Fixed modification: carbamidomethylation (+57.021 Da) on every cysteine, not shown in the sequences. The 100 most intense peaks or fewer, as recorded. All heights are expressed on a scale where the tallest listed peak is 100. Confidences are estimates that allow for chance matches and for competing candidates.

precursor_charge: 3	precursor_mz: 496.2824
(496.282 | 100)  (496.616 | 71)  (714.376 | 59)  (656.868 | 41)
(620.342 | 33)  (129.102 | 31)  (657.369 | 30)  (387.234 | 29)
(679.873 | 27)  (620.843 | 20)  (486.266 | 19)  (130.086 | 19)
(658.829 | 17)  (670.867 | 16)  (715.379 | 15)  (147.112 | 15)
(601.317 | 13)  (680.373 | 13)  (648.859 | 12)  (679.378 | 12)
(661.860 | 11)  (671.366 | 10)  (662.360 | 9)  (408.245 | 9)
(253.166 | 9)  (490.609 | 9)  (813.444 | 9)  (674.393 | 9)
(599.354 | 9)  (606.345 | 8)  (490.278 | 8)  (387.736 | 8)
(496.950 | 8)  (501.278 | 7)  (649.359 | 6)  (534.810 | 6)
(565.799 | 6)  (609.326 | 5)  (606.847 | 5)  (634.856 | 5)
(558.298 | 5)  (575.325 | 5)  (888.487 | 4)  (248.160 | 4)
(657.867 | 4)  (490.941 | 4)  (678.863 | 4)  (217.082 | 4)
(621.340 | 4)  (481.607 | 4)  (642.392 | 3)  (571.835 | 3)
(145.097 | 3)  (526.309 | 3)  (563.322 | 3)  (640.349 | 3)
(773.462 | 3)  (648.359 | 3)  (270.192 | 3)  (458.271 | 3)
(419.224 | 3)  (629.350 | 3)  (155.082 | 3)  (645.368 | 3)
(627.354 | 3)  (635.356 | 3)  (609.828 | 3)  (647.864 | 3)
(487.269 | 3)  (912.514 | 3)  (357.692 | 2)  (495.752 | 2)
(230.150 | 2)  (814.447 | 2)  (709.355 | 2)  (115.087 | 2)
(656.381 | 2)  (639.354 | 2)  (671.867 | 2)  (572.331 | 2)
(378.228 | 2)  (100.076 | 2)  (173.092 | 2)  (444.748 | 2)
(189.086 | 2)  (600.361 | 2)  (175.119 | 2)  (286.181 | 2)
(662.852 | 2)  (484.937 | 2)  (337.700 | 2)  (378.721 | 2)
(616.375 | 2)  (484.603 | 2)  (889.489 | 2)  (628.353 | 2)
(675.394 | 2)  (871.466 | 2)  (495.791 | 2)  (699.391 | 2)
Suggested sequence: LRSELDVVRGNTK
Est. probability: 99%
Formula: C62H111N21O21 | Theoretical neutral mass: 1485.8263 Da | Share of listed intensity explained: 69% | Bond coverage: 10 of 12 | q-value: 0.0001 | Organism: Homo sapiens | Measured neutral mass: 1485.825 Da | Order not shown by the fragments: L1-R2, S3-E4
Labelled peaks: 129.102 (y1-H2O+), 130.086 (y1-NH3+), 147.112 (y1+), 173.092 (y3-NH3++), 189.086 (int. SE-CO), 217.082 (int. SE), 230.150 (y2-H2O+), 248.160 (y2+), 253.166 (b2-NH3+), 270.192 (b2+), 337.700 (y6++), 357.692 (b6++), 378.228 (y7-H2O++), 378.721 (y7-NH3++), 387.234 (y7++), 387.736 (y7++ isotope), 419.224 (y4+), 444.748 (y8++), 458.271 (a4+), 486.266 (b4+), 487.269 (b4+ isotope), 490.278 (prec-H2O+++), 490.609 (prec-NH3+++), 490.941 (prec-NH3+++ isotope), 496.282 (prec+++), 496.616 (prec+++ isotope), 496.950 (prec+++ 2nd isotope), 534.810 (b9++), 558.298 (y5-NH3+), 563.322 (b10++), 575.325 (y5+), 599.354 (b5+), 600.361 (b5+ isotope), 609.326 (y11++), 609.828 (y11++ isotope), 620.342 (b11++), 620.843 (b11++ isotope), 621.340 (b11++ 2nd isotope), 656.381 (y6-H2O+), 661.860 (b12-H2O++), 662.360 (b12-H2O++ isotope), 670.867 (b12++), 671.366 (b12++ isotope), 671.867 (b12++ 2nd isotope), 674.393 (y6+), 675.394 (y6+ isotope), 678.863 (y12-NH3++), 714.376 (b6+), 715.379 (b6+ isotope), 773.462 (y7+), 813.444 (b7+), 814.447 (b7+ isotope), 871.466 (y8-NH3+), 888.487 (y8+), 889.489 (y8+ isotope), 912.514 (b8+)

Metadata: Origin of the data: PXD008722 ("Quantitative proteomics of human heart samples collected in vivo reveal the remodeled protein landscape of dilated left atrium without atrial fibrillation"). The sample was prepared from Homo sapiens. Conditions of this sample: material: right atrium biopsy; clinical group: mitral valve regurgitation; fraction: 2. The protein sample was treated with trypsin for digestion. MS2 spectra: HCD, acquired on Q Exactive.